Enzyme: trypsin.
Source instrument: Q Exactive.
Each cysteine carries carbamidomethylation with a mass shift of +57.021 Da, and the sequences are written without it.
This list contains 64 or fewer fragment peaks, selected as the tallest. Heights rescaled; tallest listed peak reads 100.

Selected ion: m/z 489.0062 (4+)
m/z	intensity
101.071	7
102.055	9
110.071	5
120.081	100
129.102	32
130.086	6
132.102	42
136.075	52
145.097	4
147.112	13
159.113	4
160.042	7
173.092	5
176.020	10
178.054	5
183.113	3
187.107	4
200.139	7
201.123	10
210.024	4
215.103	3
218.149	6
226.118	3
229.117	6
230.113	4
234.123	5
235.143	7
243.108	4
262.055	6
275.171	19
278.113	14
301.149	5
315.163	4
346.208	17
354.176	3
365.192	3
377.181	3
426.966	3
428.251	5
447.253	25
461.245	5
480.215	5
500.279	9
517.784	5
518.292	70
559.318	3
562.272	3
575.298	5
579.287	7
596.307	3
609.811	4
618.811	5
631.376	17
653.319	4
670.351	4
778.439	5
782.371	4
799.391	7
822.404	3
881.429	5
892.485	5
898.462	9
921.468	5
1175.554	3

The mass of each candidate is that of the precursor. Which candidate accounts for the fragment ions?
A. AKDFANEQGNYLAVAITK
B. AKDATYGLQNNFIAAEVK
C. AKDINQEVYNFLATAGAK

C, sequence AKDINQEVYNFLATAGAK. Matched b and y ion counts: 3 for A, 4 for B and 16 for C.

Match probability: 99%
Peak assignments: imm F = 120.081, y6 = 518.292, imm Y = 136.075, y1-H2O = 129.102, y5 = 447.253, y3 = 275.171, y7 = 631.376, y4 = 346.208, internal YN = 278.113, y1 = 147.112, y2-NH3 = 201.123, imm E = 102.055, y6-H2O = 500.279, b8 = 898.462, b2 = 200.139, imm Q = 101.071, b10-H2O^2 = 579.287, b7 = 799.391, y1-NH3 = 130.086, internal DI = 229.117, y2 = 218.149, internal ATAG = 301.149, y9 = 892.485, internal AT = 173.092, y8 = 778.439, b8-NH3 = 881.429, b4 = 428.251, internal TAG = 230.113, b3 = 315.163, b6-NH3 = 653.319, internal NQ = 243.108, b7-NH3 = 782.371, b6 = 670.351, internal AT-CO = 145.097, b2-NH3 = 183.113, b10 = 1175.554, internal VYN = 377.181